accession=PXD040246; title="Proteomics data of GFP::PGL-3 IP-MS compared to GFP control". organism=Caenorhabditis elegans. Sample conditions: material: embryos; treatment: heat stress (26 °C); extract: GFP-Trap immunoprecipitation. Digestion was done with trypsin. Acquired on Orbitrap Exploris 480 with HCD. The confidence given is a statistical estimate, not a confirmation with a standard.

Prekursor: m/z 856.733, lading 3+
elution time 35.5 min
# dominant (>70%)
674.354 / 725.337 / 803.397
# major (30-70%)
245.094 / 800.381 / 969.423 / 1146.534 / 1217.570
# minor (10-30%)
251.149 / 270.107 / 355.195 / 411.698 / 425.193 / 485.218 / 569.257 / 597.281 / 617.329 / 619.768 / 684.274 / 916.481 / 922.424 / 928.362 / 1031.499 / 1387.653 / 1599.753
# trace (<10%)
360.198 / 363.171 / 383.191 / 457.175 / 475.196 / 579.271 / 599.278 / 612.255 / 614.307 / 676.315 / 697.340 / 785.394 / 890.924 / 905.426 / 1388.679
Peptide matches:
1. LHC(pam)TAQPM(ox)PDGLADDIEGGTVNAR (high, 85%)
2. other (very low, 15%)
Modified residues: propionamide on C3 and oxidation on M8 | Calculated monoisotopic mass: 2567.1744 Da | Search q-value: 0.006 | Species: Caenorhabditis elegans | Precursor neutral mass: 2567.177 Da
Matched peaks:
m/z 360.198: y3
m/z 617.329: y6
m/z 674.354: y7
m/z 803.397: y8
m/z 916.481: y9
m/z 1031.499: y10
m/z 1146.534: y11
m/z 1217.570: y12
m/z 1599.753: y16
m/z 800.381: y16(2+)
m/z 922.424: y18(2+)
m/z 251.149: b2
m/z 425.193: b3
m/z 597.281: b5
m/z 725.337: b6
m/z 363.171: b6(2+)
m/z 411.698: b7(2+)
m/z 969.423: b8
m/z 485.218: b8(2+)
m/z 619.768: b11(2+)
m/z 785.394: y8-H2O
m/z 579.271: b5-H2O
m/z 905.426: b8-CH4SO
m/z 697.340: a6
m/z 245.094: int. PM(ox)
m/z 270.107: int. PDG
m/z 383.191: int. PDGL
m/z 457.175: int. PM(ox)PD
m/z 475.196: int. C(pam)TAQ
m/z 569.257: int. PDGLAD